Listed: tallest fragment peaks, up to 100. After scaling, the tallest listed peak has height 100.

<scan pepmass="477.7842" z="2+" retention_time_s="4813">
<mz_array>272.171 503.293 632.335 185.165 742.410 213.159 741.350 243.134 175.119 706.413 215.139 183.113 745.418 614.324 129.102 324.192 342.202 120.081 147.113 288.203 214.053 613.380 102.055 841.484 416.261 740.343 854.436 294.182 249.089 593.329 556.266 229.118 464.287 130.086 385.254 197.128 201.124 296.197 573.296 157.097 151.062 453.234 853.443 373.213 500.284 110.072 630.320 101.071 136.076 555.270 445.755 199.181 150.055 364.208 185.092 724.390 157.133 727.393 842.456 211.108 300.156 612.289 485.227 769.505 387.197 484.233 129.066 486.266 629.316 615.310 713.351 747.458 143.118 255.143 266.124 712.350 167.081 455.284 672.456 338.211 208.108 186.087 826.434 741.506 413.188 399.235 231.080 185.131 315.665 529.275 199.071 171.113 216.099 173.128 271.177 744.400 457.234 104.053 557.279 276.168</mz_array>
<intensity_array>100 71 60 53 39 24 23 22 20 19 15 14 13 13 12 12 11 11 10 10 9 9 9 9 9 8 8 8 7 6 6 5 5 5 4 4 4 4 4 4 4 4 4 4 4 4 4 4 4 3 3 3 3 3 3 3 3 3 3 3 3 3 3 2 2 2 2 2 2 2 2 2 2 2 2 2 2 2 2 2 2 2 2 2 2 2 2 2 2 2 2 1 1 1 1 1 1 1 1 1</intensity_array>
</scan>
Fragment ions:
- y1 +R, 175.119
- y2 +P, 272.171
- y3 +D, 387.197
- y4 +L, 500.284
- y6 +EL, 742.410
- y7 +V, 841.484
- b2 +IV, 213.159
- b3 +E, 342.202
- b4 +L, 455.284
- y2-NH3, 255.143
- b3-H2O, 324.192
- a2, 185.165
- Imm-E, 102.055
Peptide: IVELLDPR
Match probability: 0.99
Other contenders: -
Modifications: none
Molecular formula: C43H75N11O13
Theoretical neutral mass: 953.5546 Da
Intensity explained: 35%
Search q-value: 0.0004
Precursor neutral mass: 953.554 Da
Another precursor seems to contribute: TM(+15.99)IEGIFK [z=2] - y1 147.113, b2 249.089, y2 294.182, y4 464.287, y5 593.329, y6 706.413, y7 853.443

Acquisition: The proteins were cleaved with trypsin. The mass spectrometer used was Orbitrap Exploris 480, with HCD as the fragmentation method.